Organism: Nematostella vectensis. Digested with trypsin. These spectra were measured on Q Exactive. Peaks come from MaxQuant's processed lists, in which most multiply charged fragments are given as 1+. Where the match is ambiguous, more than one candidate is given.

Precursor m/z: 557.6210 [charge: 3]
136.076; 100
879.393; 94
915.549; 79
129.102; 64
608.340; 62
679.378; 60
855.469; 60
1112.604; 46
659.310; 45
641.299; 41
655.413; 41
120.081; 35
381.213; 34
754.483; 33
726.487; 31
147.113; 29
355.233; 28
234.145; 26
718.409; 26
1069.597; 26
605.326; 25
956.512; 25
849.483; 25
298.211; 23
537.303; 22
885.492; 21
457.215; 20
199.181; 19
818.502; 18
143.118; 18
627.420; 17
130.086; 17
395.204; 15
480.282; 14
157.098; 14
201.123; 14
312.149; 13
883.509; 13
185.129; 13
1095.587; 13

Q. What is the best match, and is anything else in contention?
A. RANDTTYGLAGAVFSK 99%

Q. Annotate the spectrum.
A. immonium Y = 136.076, b8 = 879.393, y1-H2O = 129.102, y6 = 608.340, y7 = 679.378, b6 = 659.310, b6-H2O = 641.299, immonium F = 120.081, y3 = 381.213, y1 = 147.113, y2 = 234.145, y9 = 849.483, b4 = 457.215, y1-NH3 = 130.086, y4 = 480.282, int(LA) = 185.129, y11-H2O = 1095.587

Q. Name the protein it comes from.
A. Aldehyde dehydrogenase domain-containing protein (NEMVEDRAFT_v1g245626, A7SJA5), residues 407 to 422.

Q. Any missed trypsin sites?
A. 1 in total, after R1.

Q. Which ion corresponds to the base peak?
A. The ion immonium Y accounts for m/z 136.076: the immonium ion of tyrosine.

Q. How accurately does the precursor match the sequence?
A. Referenced to the computed m/z of 557.6214, the error is -0.7 ppm.